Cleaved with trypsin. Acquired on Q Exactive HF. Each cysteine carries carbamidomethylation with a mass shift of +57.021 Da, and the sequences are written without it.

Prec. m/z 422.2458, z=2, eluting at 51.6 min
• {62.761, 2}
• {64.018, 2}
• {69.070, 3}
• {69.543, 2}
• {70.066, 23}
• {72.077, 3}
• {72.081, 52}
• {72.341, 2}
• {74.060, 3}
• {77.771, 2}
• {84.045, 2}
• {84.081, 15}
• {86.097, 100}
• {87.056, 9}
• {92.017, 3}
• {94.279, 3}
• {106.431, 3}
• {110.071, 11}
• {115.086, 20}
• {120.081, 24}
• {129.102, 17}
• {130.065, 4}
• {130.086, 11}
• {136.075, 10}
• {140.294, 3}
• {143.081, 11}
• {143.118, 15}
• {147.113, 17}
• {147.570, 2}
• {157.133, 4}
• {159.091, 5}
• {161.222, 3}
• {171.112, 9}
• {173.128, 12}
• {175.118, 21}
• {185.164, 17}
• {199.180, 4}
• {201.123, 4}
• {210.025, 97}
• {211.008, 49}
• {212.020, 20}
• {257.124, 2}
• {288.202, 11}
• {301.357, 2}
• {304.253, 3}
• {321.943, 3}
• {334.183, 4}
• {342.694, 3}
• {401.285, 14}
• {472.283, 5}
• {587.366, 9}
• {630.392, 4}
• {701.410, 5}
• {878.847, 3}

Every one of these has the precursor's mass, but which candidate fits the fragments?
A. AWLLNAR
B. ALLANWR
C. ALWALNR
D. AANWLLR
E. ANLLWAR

Choice D (AANWLLR). Matched b and y ions by option: 1 for A, 1 for B, 1 for C, 7 for D and 1 for E.

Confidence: 98%
Explained peaks:
86.097  imm L/I
87.056  imm N
115.086  a(2)
143.081  b(2)
159.091  imm W
175.118  y(1)
257.124  b(3)
288.202  y(2)
342.694  y(5)-NH3++
401.285  y(3)
587.366  y(4)
701.410  y(5)